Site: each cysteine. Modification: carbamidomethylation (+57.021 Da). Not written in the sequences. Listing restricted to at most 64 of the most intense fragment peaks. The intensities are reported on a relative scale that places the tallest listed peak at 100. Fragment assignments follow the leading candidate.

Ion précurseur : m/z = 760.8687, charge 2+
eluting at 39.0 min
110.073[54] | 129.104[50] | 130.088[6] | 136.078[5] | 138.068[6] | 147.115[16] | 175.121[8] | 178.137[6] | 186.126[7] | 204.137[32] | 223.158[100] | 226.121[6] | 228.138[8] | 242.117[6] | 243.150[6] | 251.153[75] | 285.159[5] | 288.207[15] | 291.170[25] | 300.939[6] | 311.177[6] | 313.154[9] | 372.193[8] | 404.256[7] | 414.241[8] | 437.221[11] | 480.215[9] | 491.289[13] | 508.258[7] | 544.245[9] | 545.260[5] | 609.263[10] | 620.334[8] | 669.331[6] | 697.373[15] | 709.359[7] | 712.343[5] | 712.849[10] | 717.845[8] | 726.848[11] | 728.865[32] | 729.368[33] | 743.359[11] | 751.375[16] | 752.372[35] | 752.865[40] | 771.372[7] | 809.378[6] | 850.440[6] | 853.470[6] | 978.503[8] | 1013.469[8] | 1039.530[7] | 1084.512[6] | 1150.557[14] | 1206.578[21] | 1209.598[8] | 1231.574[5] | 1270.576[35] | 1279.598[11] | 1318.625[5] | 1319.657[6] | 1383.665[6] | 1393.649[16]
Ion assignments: 110.073 imm. H | 129.104 y1-H2O | 130.088 y1-NH3 | 147.115 y1 | 186.126 y2-H2O | 204.137 y2 | 223.158 a2 | 251.153 b2 | 437.221 b4 | 480.215 y4 | 508.258 b5 | 545.260 y5-CH4SO | 609.263 y5 | 728.865 precursor-CH4SO^2 | 729.368 precursor-CH4SO^2 iso1 | 809.378 y7 | 1013.469 y9 | 1084.512 y10 | 1206.578 y12-CH4SO | 1270.576 y12 | 1319.657 y13-CH4SO | 1383.665 y13
Match: HIGEAGFSIEM(+15.99)EGK
Conf.: very high
Molecular formula: C65H101N17O23S; Theoretical neutral mass: 1519.6977 Da; Precursor error: +16.5 ppm; Intensity explained: 55%; Organism: Carnobacterium maltaromaticum; Measured neutral mass: 1519.723 Da; Residues whose order the peaks leave open: G3-E4, G6-F7, S8-I9, M11-E12
Likely also present: KNEGDQVMESLSGK/2 at m/z 761.38, with 243.150 b2 | 291.170 y3 | 372.193 b3 | 404.256 y4 | 491.289 y5 | 544.245 b5 | 620.334 y6 | 751.375 y7 | 771.372 b7 | 850.440 y8 | 978.503 y9 | 1150.557 y11 | 1231.574 b11 | 1279.598 y12 | 1393.649 y13

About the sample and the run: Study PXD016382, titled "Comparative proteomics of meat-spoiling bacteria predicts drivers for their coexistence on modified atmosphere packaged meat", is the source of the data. Experimental condition: material: bacterial cells; medium: meat simulation medium; time: exponential growth phase. The sample was digested using trypsin. Tandem mass spectra were obtained on Q Exactive HF-X by means of HCD fragmentation.